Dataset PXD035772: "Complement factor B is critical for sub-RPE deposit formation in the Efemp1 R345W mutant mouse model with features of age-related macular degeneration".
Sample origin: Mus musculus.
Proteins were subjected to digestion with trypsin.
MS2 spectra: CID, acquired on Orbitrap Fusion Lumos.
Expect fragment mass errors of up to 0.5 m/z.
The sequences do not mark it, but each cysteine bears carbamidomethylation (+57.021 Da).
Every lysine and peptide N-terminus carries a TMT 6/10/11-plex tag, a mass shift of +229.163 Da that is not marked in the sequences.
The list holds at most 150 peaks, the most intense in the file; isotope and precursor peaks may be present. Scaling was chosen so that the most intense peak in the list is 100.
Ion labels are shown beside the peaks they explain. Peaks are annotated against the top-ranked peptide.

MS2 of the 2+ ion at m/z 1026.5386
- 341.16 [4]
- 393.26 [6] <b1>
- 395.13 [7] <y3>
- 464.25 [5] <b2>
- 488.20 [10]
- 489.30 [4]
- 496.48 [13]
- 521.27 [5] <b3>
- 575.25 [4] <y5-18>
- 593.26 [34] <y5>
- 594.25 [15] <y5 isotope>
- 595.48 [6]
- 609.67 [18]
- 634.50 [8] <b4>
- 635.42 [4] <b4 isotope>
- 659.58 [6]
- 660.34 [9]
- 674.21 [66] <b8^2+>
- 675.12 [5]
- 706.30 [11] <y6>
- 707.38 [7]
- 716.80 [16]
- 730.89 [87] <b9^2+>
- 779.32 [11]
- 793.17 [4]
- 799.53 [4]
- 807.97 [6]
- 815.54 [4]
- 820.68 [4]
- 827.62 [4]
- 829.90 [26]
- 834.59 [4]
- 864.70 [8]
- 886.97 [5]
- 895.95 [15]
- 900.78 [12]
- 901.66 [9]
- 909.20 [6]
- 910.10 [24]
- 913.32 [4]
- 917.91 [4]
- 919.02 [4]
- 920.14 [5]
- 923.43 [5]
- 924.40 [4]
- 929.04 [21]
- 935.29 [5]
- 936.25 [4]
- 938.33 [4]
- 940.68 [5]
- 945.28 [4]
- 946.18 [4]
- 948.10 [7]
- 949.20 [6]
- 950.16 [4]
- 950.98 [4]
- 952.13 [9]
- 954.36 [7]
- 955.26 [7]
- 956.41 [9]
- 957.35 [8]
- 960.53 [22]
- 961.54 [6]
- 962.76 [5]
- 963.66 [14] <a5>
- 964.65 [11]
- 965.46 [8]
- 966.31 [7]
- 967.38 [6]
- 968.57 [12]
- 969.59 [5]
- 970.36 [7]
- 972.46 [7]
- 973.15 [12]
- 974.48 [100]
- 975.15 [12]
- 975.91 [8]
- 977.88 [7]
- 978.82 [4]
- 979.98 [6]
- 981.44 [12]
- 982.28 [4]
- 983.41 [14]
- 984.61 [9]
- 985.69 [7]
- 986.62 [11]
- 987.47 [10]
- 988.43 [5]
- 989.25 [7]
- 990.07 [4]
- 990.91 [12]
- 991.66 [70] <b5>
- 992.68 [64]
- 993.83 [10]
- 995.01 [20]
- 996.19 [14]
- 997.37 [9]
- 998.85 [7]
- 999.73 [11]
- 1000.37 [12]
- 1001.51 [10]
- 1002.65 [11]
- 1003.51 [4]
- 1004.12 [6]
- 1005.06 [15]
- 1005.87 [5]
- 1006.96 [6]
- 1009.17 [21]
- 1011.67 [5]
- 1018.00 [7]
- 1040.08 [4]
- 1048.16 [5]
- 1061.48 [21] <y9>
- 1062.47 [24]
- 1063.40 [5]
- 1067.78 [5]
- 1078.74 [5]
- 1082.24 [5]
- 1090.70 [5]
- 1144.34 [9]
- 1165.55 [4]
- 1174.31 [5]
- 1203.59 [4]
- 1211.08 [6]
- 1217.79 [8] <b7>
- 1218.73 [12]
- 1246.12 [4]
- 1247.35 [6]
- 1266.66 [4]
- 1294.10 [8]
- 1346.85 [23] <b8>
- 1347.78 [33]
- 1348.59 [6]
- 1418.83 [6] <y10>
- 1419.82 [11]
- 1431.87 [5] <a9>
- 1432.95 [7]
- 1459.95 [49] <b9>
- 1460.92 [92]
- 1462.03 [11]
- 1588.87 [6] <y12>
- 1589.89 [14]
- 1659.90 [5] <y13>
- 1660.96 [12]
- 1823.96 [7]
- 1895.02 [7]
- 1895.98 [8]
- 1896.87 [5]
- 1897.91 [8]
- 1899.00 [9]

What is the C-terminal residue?
S, serine.

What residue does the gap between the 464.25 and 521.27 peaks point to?
It works out to 57.02, which fits glycine (G) (residue mass 57.02).

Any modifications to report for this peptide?
No, there is none to report.

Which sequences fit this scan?
YAGLKPEELPTCES, 99%

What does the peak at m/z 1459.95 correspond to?
The peak at m/z 1459.95 belongs to b9, i.e. the first 9 residues (YAGLKPEEL), charge 1+.

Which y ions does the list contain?
y3, y5, y6, y9, y10, y12 and y13.